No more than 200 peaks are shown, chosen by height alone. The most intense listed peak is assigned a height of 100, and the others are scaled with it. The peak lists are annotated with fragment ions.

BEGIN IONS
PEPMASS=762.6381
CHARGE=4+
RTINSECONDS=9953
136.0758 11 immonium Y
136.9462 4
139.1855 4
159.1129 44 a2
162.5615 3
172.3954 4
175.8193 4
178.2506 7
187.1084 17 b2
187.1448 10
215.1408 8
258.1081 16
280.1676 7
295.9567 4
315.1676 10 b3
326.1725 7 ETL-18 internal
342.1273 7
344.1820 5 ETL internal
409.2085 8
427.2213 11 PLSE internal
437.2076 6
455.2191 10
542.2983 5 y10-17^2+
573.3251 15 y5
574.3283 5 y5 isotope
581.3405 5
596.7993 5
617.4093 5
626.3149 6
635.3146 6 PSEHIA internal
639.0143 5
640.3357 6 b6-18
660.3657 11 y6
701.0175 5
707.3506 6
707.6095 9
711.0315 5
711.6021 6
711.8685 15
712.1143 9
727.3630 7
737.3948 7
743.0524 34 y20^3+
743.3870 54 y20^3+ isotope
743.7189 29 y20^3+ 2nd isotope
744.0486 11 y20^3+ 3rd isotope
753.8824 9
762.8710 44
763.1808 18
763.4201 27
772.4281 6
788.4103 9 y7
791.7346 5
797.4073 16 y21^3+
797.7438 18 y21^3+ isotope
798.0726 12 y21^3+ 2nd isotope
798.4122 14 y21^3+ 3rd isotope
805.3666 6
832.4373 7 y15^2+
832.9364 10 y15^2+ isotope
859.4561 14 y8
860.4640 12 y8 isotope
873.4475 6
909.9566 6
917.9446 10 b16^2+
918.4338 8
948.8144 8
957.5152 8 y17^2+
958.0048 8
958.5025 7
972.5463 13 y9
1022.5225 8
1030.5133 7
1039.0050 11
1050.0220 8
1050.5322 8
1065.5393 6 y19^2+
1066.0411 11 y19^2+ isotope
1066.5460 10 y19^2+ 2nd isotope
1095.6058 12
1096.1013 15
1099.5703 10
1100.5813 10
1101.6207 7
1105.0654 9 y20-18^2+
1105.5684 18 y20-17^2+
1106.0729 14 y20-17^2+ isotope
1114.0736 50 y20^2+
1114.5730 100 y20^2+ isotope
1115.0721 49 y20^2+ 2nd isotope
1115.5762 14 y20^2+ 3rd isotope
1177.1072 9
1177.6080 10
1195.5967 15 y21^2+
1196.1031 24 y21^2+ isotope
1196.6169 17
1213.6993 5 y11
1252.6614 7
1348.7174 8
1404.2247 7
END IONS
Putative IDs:
* SVQETLYPSEHIADLLIQLAQSPLSEK + a potassium ion in place of a proton (+37.956 Da) (site open) | 0.90
Precursor neutral mass: 3046.523 Da

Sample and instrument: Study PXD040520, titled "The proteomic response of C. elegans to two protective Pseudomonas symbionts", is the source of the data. Derived from Caenorhabditis elegans. The sample: material: whole body; genotype: wild type; treatment: Escherichia coli OP50 (control); time: 12 h post L4 (young adult); medium: peptone-free medium plates. Peptides were produced with trypsin as the protease. Setup: Orbitrap Fusion Lumos, HCD.